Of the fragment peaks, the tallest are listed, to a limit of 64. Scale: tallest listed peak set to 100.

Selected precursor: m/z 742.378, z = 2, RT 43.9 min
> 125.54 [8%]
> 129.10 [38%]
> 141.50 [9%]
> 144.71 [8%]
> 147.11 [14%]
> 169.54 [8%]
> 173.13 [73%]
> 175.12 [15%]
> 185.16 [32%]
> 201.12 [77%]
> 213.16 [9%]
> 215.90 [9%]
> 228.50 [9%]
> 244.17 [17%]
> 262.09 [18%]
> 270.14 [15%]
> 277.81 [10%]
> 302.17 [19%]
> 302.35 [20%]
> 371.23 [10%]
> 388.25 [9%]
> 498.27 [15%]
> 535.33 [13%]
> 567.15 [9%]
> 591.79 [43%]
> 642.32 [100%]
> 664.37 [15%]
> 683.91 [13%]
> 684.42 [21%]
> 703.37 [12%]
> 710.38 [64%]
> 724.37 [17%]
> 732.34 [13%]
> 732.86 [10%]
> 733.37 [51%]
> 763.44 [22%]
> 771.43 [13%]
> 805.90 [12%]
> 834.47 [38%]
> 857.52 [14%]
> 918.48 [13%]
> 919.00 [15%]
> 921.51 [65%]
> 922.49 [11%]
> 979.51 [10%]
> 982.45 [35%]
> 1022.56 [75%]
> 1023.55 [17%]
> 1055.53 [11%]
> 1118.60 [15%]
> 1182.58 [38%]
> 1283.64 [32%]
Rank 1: SLTC[Carbamidomethyl]TSAVEIM[Oxidation]KK (confidence 99%)
Mods: carbamidomethylation on C4 and oxidation on M11; Elemental formula: C61H110N16O22S2; Explained intensity: 64%; Bonds covered: 9 of 12; Protein match: Ribosomal protein S6 kinase alpha-5 (RPS6KA5, O75582); Organism: Homo sapiens; Residues the ladder does not order: S1-L2, I10-K12
Peaks accounted for:
m/z 147.11: y1+
m/z 535.33: y4+
m/z 664.37: y5+
m/z 763.44: y6+
m/z 834.47: y7+
m/z 921.51: y8+
m/z 1022.56: y9+
m/z 1182.58: y10+
m/z 591.79: y10++
m/z 1283.64: y11+
m/z 642.32: y11++
m/z 201.12: b2+
m/z 302.17: b3+
m/z 129.10: y1-H2O+
m/z 857.52: y8-CH4SO+
m/z 173.13: a2+
m/z 710.38: p-CH4SO++
m/z 733.37: p-H2O++
m/z 262.09: TC[Carbamidomethyl] internal

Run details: The biological source of the sample is Homo sapiens. The sample: material: cultured breast cancer cells. The protein sample was treated with trypsin for digestion. Fragmentation mode: HCD.